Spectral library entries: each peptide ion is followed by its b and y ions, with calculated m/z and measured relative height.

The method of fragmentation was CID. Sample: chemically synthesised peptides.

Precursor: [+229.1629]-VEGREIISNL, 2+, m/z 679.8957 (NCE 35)
{246.145, 1} "y2"; {329.239, 6} "b1"; {333.177, 2} "y3"; {400.727, 9} "b5^2"; {457.269, 8} "b6^2"; {458.281, 16} "b2"; {513.811, 14} "b7^2"; {515.303, 1} "b3"; {557.327, 11} "b8^2"; {614.348, 100} "b9^2"
{800.446, 2} "b5"; {901.510, 17} "y8"; {913.530, 4} "b6"; {1026.615, 7} "b7"; {1030.553, 12} "y9"; {1113.646, 3} "b8"

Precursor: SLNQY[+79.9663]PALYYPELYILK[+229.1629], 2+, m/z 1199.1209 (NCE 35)
{376.276, 18} "y1"; {443.225, 2} "b4"; {489.360, 8} "y2"; {602.444, 8} "y3"; {634.379, 11} "y8^2"; {686.255, 19} "b5"; {715.910, 4} "y9^2"; {765.507, 11} "y4"; {772.452, 3} "y10^2"; {783.307, 4} "b6"
{854.344, 8} "b7"; {856.497, 8} "y12^2"; {878.591, 9} "y5"; {967.428, 16} "b8"; {978.012, 10} "y13^2"; {1007.634, 11} "y6"; {1042.041, 11} "y14^2"; {1099.063, 21} "y15^2"; {1104.687, 100} "y7"; {1130.492, 39} "b9"
{1155.605, 20} "y16^2"; {1267.750, 77} "y8"; {1293.555, 26} "b10"; {1390.608, 3} "b11"; {1430.813, 43} "y9"; {1519.651, 3} "b12"; {1543.897, 14} "y10"; {1614.934, 4} "y11"; {1632.734, 9} "b13"; {1711.987, 70} "y12"
{1795.798, 4} "b14"; {1908.882, 4} "b15"; {1955.017, 5} "y13"

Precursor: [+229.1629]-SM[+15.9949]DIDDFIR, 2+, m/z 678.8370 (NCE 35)
{435.271, 100} "y3"; {550.298, 100} "y4"; {579.265, 57} "b3"; {778.409, 71} "y6"; {807.376, 57} "b5"; {922.403, 71} "b6"; {1040.472, 14} "y8"

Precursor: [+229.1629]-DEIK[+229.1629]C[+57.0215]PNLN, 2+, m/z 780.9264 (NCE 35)
{345.197, 20} "b1"; {457.241, 5} "y4"; {472.794, 18} "b4^2"; {474.240, 25} "b2"; {544.310, 2} "y7^2"; {552.810, 29} "b5^2"; {587.324, 13} "b3"; {601.336, 6} "b6^2"; {617.271, 8} "y5"; {658.358, 90} "b7^2"
{714.900, 100} "b8^2"; {944.582, 18} "b4"; {974.529, 14} "y6"; {1087.613, 11} "y7"; {1104.612, 9} "b5"; {1216.656, 11} "y8"; {1315.708, 3} "b7"

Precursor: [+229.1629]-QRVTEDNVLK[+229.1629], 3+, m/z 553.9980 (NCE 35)
{257.669, 2} "b2^2"; {358.229, 2} "b1"; {376.276, 15} "y1"; {422.248, 7} "b5^2"; {473.774, 1} "y6^2"; {479.761, 100} "b6^2"; {489.360, 23} "y2"; {514.330, 1} "b2"; {536.783, 12} "b7^2"; {586.317, 16} "b8^2"
{588.428, 4} "y3"; {642.859, 8} "b9^2"; {651.883, 3} "y9^2"; {702.471, 30} "y4"; {817.498, 3} "y5"; {958.516, 1} "b6"; {1072.558, 1} "b7"

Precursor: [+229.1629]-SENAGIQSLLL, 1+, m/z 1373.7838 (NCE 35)
{446.245, 3} "b2"; {560.288, 7} "b3"; {631.325, 11} "b4"; {688.346, 18} "b5"; {801.430, 29} "b6"; {928.546, 2} "y9"; {929.489, 35} "b7"; {1016.521, 31} "b8"; {1129.605, 63} "b9"; {1242.689, 100} "b10"

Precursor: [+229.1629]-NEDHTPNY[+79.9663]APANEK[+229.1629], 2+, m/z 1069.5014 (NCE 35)
{344.213, 5} "b1"; {376.276, 17} "y1"; {473.256, 21} "b2"; {505.318, 9} "y2"; {519.246, 1} "b7^2"; {588.283, 100} "b3"; {619.361, 13} "y3"; {676.279, 1} "b9^2"; {690.398, 3} "y4"; {707.334, 3} "y10^2"
{725.342, 27} "b4"; {760.324, 2} "b11^2"; {775.864, 1} "y11^2"; {787.451, 65} "y5"; {817.346, 3} "b12^2"; {826.389, 48} "b5"; {833.377, 2} "y12^2"; {858.488, 27} "y6"; {881.867, 3} "b13^2"; {923.442, 5} "b6"
{1037.485, 28} "b7"; {1101.518, 9} "y7"; {1215.561, 24} "y8"; {1280.515, 8} "b8"; {1312.614, 50} "y9"; {1351.552, 21} "b9"; {1413.661, 16} "y10"; {1519.642, 7} "b11"; {1550.720, 41} "y11"; {1633.685, 3} "b12"
{1665.747, 8} "y12"; {1762.727, 7} "b13"

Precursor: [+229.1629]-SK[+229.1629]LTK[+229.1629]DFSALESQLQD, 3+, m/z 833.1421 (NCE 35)
{375.187, 2} "y3"; {590.278, 2} "y5"; {623.429, 6} "b5^2"; {674.460, 2} "b2"; {680.942, 81} "b6^2"; {719.321, 4} "y6"; {754.476, 10} "b7^2"; {787.544, 2} "b3"; {797.992, 19} "b8^2"; {805.417, 8} "y12^2"
{833.511, 4} "b9^2"; {890.053, 23} "b10^2"; {954.574, 77} "b11^2"; {998.090, 25} "b12^2"; {1062.119, 100} "b13^2"; {1118.661, 96} "b14^2"; {1137.542, 6} "y10"

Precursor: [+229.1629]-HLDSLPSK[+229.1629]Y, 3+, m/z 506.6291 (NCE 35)
{298.174, 4} "b3^2"; {341.690, 11} "b4^2"; {362.216, 100} "y4^2"; {398.232, 29} "b5^2"; {418.758, 3} "y5^2"; {446.758, 37} "b6^2"; {480.313, 1} "b2"; {490.274, 4} "b7^2"; {539.339, 4} "y2"; {595.340, 2} "b3"
{626.371, 6} "y3"; {668.903, 1} "b8^2"; {682.372, 6} "b4"; {723.424, 37} "y4"; {795.456, 36} "b5"

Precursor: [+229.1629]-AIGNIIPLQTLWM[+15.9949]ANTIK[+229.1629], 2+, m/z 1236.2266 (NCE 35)
{376.276, 7} "y1"; {414.291, 7} "b2"; {471.313, 4} "b3"; {489.360, 4} "y2"; {585.356, 36} "b4"; {590.407, 4} "y3"; {698.440, 54} "b5"; {704.450, 4} "y4"; {775.488, 11} "y5"; {811.524, 100} "b6"
{922.523, 7} "y6"; {1021.661, 11} "b8"; {1108.602, 14} "y7"; {1149.719, 14} "b9"; {1322.734, 11} "y9"; {1363.851, 7} "b11"; {1450.793, 4} "y10"; {1549.930, 7} "b12"; {1660.929, 71} "y12"; {1774.013, 11} "y13"

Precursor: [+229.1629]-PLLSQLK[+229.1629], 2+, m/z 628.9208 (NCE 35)
{327.223, 9} "b1"; {376.276, 34} "y1"; {440.307, 55} "b2"; {489.360, 29} "y2"; {553.391, 67} "b3"; {617.418, 17} "y3"; {640.423, 16} "b4"; {704.450, 100} "y4"; {768.482, 30} "b5"; {817.534, 53} "y5"
{881.566, 31} "b6"; {930.619, 13} "y6"

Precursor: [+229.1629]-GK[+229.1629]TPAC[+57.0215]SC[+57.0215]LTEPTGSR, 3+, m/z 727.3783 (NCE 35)
{319.172, 2} "y3"; {322.728, 4} "b2^2"; {373.252, 12} "b3^2"; {420.220, 2} "y4"; {457.297, 24} "b5^2"; {517.273, 87} "y5"; {537.312, 22} "b6^2"; {580.829, 15} "b7^2"; {634.274, 2} "y11^2"; {644.450, 6} "b2"
{646.315, 38} "y6"; {660.844, 36} "b8^2"; {669.792, 2} "y12^2"; {717.386, 16} "b9^2"; {745.497, 20} "b3"; {747.363, 34} "y7"; {767.910, 40} "b10^2"; {768.843, 13} "y14^2"; {832.431, 100} "b11^2"; {842.550, 2} "b4"
{860.447, 16} "y8"; {880.957, 3} "b12^2"; {913.587, 6} "b5"; {931.481, 5} "b13^2"; {947.472, 4} "y15^2"; {959.992, 3} "b14^2"; {1003.508, 19} "b15^2"; {1020.478, 10} "y9"; {1073.618, 2} "b6"; {1107.510, 13} "y10"
{1160.650, 2} "b7"; {1267.541, 7} "y11"; {1338.578, 1} "y12"; {1435.630, 9} "y13"; {1536.678, 2} "y14"; {1663.855, 1} "b11"

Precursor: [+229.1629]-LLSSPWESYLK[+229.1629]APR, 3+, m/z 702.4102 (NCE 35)
{272.172, 6} "y2"; {343.209, 44} "y3"; {350.737, 3} "y4^2"; {407.279, 6} "y5^2"; {456.338, 17} "b2"; {488.811, 11} "y6^2"; {532.327, 75} "y7^2"; {543.370, 19} "b3"; {596.848, 8} "y8^2"; {630.402, 28} "b4"
{689.888, 3} "y9^2"; {727.455, 2} "b5"; {738.414, 31} "y10^2"; {781.930, 19} "y11^2"; {813.551, 11} "y5"; {825.446, 39} "y12^2"; {882.011, 98} "b11^2"; {913.534, 11} "b6"; {917.529, 17} "b12^2"; {966.056, 14} "b13^2"
{976.614, 100} "y6"; {1042.577, 22} "b7"; {1063.646, 11} "y7"; {1129.609, 6} "b8"; {1192.689, 5} "y8"; {1292.672, 3} "b9"; {1378.768, 2} "y9"; {1405.756, 2} "b10"; {1475.821, 6} "y10"